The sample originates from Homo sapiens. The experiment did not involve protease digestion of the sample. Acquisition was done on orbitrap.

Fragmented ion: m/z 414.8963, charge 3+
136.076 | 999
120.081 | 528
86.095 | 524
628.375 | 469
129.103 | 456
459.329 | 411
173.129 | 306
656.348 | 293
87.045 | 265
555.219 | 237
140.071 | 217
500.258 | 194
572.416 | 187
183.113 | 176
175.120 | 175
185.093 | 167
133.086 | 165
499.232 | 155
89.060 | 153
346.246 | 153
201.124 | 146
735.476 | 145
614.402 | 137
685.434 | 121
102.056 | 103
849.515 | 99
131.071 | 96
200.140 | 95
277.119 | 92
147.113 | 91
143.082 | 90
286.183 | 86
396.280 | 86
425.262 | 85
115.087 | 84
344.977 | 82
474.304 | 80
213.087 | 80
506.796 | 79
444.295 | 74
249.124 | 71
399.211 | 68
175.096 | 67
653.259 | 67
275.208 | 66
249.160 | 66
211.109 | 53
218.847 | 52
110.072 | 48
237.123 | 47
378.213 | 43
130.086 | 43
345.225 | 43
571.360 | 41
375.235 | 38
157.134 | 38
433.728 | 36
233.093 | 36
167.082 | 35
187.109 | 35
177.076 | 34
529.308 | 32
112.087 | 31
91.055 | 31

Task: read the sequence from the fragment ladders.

The precursor, m/z 414.8963 with charge state 3+, has neutral mass 1241.667 Da.

y series | from C-terminus | start H2O + H+ (19.018):
y1 147.113: +128.095 = K
y2 275.208: +128.095 = K
y3 346.246: +71.038 = A
y4 459.329: +113.083 = L/I
y5 572.416: +113.087 = L/I
y6 735.476: +163.060 = Y
y7 849.515: +114.039 = N
From the end of the y ladder to the whole peptide (MH+): 393.16 = a gap, not read here

That gives (393.16 Da)NYLLAKK; these steps do not settle the rest. L stands for leucine or isoleucine, which have the same mass.

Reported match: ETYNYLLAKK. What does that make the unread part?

393.16 = ETY (calculated 393.154)
Its calculated mass is 1241.666 Da, and the precursor gives 1241.667.

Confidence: secure, 99%
Peak labels: [(86.095, "imm. L/I"), (102.056, "a1"), (129.103, "y1-H2O"), (130.086, "y1-NH3"), (136.076, "imm. Y"), (147.113, "y1"), (213.087, "b2-H2O"), (275.208, "y2"), (346.246, "y3"), (425.262, "y7++"), (459.329, "y4"), (506.796, "y8++"), (572.416, "y5"), (653.259, "b5-H2O"), (735.476, "y6"), (849.515, "y7")]